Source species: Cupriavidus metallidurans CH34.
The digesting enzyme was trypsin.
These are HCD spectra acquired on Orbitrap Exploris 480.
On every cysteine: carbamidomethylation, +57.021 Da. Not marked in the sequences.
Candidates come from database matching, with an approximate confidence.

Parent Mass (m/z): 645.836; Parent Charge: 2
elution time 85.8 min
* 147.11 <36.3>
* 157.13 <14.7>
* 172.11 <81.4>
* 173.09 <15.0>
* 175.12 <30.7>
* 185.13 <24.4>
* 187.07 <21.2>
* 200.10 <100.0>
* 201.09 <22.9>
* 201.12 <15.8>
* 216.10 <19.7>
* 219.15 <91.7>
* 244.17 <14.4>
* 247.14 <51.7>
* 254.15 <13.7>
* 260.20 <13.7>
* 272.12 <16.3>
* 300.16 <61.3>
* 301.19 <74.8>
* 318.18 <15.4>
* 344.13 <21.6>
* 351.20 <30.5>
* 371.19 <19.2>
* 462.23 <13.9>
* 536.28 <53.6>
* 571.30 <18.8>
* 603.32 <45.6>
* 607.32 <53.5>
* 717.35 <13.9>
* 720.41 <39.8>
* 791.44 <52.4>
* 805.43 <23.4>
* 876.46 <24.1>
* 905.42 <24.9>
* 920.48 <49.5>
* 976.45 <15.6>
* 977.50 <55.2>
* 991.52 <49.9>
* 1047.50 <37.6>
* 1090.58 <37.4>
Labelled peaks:
  300.16 b3
  536.28 y5
  607.32 y6
  791.44 y8
  991.52 y10
  920.48 y9
  720.41 y7
  147.11 y1
  351.20 y3
  187.07 b2
  371.19 b4
  272.12 AEA internal
  462.23 y4-NH3
Candidate: ADIAEALAGQGFK
Assignment confidence: secure
Modified residues: none
Molecular formula: C57H91N15O19
Explained intensity: 35%
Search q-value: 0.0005
Protein match: Large ribosomal subunit protein bL9 (rplI, Q1LLX1)
Position in protein: 96-108
Species: Cupriavidus metallidurans
Observed mass: 1289.657 Da
Peptide ends: one end was not made by the enzyme
Residues the ladder does not order: A1-D2, G9-Q10, G11-F12